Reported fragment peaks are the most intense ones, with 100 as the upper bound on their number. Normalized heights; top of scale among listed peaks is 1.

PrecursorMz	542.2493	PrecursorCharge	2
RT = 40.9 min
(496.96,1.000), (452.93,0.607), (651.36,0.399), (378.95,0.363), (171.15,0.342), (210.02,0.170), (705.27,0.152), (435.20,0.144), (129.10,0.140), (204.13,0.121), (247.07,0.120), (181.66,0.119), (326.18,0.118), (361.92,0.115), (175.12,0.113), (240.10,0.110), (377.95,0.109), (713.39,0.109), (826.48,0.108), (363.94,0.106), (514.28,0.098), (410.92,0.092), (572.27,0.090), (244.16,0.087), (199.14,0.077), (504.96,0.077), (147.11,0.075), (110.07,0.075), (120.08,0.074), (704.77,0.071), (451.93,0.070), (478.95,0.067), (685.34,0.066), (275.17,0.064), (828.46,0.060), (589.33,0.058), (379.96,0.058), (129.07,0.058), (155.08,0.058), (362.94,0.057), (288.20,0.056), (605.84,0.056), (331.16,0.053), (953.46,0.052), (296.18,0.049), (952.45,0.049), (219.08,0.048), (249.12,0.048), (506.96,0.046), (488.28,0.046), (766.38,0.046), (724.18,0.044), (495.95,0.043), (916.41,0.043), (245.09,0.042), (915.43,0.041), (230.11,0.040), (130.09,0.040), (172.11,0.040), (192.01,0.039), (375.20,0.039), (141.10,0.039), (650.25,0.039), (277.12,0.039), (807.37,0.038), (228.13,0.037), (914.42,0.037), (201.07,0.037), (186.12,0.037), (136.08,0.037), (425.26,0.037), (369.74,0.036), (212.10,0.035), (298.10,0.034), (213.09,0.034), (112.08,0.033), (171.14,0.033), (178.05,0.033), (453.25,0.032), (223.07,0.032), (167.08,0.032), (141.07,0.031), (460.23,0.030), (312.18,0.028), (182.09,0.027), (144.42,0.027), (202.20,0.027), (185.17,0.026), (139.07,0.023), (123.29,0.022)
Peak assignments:
  175.12 y1 +R
  288.20 y2 +L
  425.26 y3 +H
  651.36 y5 +PE
  326.18 y5^2
  766.38 y6 +D
  952.45 y8 +DA
  247.07 b2 +MD
  219.08 a2
  110.07 immonium H
  953.46 y8 isotope
Peptide call: MDADPEHLR, 0.90
Mods: none | Elemental formula: C44H70N14O16S | Explained intensity: 14% | Bond coverage: 7 of 8 | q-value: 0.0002 | Organism: Mycobacterium tuberculosis | Precursor neutral mass: 1082.484 Da | Order not fixed by the main ion series: P5-E6

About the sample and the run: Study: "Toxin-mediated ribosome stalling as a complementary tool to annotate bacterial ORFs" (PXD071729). Species sampled: Mycobacterium tuberculosis H37Rv. Protein digestion was performed with trypsin. MS used: Orbitrap Eclipse.